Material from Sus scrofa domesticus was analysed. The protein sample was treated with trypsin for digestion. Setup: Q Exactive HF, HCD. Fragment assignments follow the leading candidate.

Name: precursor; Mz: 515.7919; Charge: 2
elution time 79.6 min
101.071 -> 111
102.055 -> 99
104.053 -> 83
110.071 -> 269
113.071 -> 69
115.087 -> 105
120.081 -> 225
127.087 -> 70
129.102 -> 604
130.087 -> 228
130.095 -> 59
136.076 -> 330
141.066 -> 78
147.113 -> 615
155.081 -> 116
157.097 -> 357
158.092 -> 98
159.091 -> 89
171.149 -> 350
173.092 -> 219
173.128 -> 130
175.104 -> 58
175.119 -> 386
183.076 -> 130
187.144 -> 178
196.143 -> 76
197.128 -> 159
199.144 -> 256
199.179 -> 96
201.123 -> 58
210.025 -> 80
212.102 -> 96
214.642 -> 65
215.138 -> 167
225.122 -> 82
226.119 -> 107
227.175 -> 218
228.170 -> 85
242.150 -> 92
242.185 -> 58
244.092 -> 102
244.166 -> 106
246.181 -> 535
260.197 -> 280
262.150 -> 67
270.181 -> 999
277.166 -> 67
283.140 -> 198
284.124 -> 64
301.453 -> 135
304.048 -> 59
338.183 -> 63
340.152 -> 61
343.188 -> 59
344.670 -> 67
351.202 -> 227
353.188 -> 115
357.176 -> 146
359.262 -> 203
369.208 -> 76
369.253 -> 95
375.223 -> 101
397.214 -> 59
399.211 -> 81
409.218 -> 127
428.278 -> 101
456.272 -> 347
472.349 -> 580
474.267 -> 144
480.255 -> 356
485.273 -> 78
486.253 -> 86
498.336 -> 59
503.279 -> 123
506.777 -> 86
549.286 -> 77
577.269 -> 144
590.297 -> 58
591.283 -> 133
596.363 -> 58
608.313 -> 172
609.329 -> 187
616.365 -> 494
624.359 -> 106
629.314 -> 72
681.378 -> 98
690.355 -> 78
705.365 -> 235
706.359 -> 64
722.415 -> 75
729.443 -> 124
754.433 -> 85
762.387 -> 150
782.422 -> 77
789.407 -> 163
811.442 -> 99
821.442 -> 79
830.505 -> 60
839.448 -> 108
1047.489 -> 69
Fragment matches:
y1 +K	147.11
y2 +L	260.20
y3 +D	375.22
y4 +Q	503.28
y5 +I	616.37
y6 +I	729.44
y7 +T	830.51
y1-H2O	129.10
y1-NH3	130.09
y2-H2O	242.19
y4-H2O	485.27
y4-NH3	486.25
b2-H2O	183.08
b3-H2O	284.12
a1	102.06
a2	173.09
immonium Q	101.07
Candidates:
1. EATIIQDLK (prob. 0.99)
Mods: none
Mass error: -1.3 ppm
Matched intensity: 22%
Cleavages seen: 7 of 8
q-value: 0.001
Neutral mass: 1029.569 Da
Residues the ladder does not order: E1-A2